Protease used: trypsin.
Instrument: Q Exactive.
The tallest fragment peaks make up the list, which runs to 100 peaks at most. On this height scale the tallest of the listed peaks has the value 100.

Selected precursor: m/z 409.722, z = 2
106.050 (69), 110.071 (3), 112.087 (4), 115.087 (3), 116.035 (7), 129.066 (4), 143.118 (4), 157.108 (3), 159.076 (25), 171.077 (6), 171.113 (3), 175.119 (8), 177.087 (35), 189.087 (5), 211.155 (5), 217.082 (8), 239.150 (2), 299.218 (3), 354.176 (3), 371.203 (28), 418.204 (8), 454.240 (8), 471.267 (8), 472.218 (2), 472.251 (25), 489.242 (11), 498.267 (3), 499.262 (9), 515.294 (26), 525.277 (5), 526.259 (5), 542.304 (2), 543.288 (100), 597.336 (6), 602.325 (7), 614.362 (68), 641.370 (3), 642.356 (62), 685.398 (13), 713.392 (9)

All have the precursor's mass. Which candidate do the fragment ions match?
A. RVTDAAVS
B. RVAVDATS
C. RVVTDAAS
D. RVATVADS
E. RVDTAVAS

E, RVDTAVAS. Matches among the b and y ions: 4 for A, 2 for B, 4 for C, 2 for D and 7 for E.

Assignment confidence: 0.99
Identified fragments: 106.05 y1; 177.09 y2; 371.20 b3; 472.25 b4; 543.29 b5; 642.36 b6; 713.39 b7; 159.08 y2-H2O; 239.15 b2-NH3; 354.18 b3-NH3; 454.24 b4-H2O; 525.28 b5-H2O; 526.26 b5-NH3; 515.29 a5; 614.36 a6; 685.40 a7; 143.12 int. AV-CO; 171.11 int. AV; 189.09 int. DT-CO; 217.08 int. DT; 112.09 Imm-R-NH3